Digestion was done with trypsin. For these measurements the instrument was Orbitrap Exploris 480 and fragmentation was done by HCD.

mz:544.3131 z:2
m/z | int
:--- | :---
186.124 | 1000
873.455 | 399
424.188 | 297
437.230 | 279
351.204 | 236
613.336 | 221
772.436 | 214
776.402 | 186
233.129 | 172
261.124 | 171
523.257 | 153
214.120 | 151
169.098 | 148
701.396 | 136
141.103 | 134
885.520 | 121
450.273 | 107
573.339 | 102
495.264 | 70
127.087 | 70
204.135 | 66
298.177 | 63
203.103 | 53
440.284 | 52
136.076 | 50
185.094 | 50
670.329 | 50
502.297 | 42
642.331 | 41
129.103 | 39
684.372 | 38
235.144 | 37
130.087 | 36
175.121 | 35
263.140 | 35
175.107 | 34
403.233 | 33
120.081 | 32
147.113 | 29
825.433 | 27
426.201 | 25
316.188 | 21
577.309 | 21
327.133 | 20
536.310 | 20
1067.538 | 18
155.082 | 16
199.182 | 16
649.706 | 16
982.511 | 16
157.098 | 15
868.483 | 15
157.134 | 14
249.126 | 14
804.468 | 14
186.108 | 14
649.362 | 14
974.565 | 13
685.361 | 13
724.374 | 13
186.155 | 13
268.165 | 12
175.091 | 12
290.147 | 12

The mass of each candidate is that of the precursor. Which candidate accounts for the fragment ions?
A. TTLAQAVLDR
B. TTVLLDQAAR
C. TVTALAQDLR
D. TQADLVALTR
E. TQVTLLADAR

A, namely TTLAQAVLDR. b and y ions matched: 11 for A, 3 for B, 2 for C, 1 for D and 1 for E.

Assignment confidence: 99%
Labelled peaks:
y1: 175.121
y2: 290.147
y3: 403.233
y4: 502.297
y5: 573.339
y6: 701.396
y6(2+): 351.204
y7: 772.436
y8: 885.520
b2: 203.103
b3: 316.188
y6-NH3: 684.372
y8-NH3: 868.483
b2-H2O: 185.094
b3-H2O: 298.177
a2: 175.107